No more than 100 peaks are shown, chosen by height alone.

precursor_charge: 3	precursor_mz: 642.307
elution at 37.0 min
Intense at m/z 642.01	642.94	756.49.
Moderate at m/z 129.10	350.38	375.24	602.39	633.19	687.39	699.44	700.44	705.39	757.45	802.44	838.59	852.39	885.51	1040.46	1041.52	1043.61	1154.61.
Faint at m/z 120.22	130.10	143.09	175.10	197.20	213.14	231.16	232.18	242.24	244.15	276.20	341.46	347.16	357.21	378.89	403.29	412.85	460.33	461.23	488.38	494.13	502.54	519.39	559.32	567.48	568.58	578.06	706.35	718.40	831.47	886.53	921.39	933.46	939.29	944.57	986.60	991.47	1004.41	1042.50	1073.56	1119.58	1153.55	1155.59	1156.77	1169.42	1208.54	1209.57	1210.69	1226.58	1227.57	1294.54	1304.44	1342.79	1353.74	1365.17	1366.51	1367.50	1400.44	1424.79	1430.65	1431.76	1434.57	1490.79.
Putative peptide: AADKDTCFSTEGPNLVTR
Confidence: 99%
PTMs: none | Formula: C80H129N23O30S | Theoretical neutral mass: 1923.8996 Da | Matched intensity: 42% | Backbone bonds with an ion: 13 of 17 | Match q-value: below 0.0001 | Source protein: Albumin (Alb, P07724) | Organism: Mus musculus
Peak identities: 120.22: imm F, 143.09: b2, 175.10: y1, 276.20: y2, 350.38: y6 2+, 357.21: y3-H2O, 375.24: y3, 378.89: y7 2+, 488.38: y4, 494.13: y9 2+, 602.39: y5, 687.39: b7-H2O, 699.44: y6, 700.44: y6 isotope, 705.39: b7, 706.35: b7 isotope, 756.49: y7, 757.45: y7 isotope, 852.39: b8, 885.51: y8, 886.53: y8 isotope, 921.39: b9-H2O, 939.29: b9, 986.60: y9, 1040.46: b10, 1073.56: y10, 1169.42: b11, 1226.58: b12, 1227.57: b12 isotope, 1424.79: y13

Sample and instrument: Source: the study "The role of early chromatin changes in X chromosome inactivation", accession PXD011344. The sample comes from Mus musculus. The sample: strain: TX1072 female embryonic stem cell line or derived clone; material: embryonic stem cell nuclear extract; extract: anti-FLAG immunoprecipitation, on-bead digest. Proteolysis: trypsin. Instrument: Orbitrap Fusion; fragmentation: HCD. Expect fragment mass errors of up to 0.5 m/z.